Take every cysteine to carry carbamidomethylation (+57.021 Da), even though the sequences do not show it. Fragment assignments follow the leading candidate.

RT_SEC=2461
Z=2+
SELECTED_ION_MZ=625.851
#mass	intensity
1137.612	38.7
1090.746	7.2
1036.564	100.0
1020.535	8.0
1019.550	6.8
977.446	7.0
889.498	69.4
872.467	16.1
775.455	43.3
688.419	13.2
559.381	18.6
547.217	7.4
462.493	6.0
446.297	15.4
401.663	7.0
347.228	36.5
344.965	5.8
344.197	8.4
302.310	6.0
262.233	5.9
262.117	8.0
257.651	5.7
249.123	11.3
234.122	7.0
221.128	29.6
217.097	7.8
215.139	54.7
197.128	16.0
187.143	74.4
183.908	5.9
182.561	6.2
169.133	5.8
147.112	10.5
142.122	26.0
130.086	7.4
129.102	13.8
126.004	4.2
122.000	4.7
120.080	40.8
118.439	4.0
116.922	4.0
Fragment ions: imm(F) 120.080, y1-H2O 129.102, y1-NH3 130.086, y1 147.112, a2 187.143, b2-H2O 197.128, b2 215.139, internal TF-CO 221.128, internal FN-CO 234.122, internal TF 249.123, internal FN 262.117, b3-H2O 344.197, y3 347.228, y4 446.297, y5 559.381, y6 688.419, y7 775.455, y8-NH3 872.467, y8 889.498, y9 1036.564, y10 1137.612
Proposed sequence: ITFNSEIVSLK
Posterior probability: 99%
Could also be: nothing close
Formula: C57H95N13O18
Monoisotopic mass: 1249.6918 Da
Explained intensity: 82%
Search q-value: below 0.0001
Protein: Copper-exporting ATPase (Fjoh_2536, A5FGV9)
Residues: 127-137
Organism: Flavobacterium johnsoniae

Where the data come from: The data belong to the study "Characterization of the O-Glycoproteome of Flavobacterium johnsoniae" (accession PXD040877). The sample was sourced from Flavobacterium johnsoniae UW101. Sample conditions: strain: UW101; extract: SDS-PAGE gel bands, trypsin digest. Digestion enzyme: trypsin. Instrument: Orbitrap Fusion Lumos.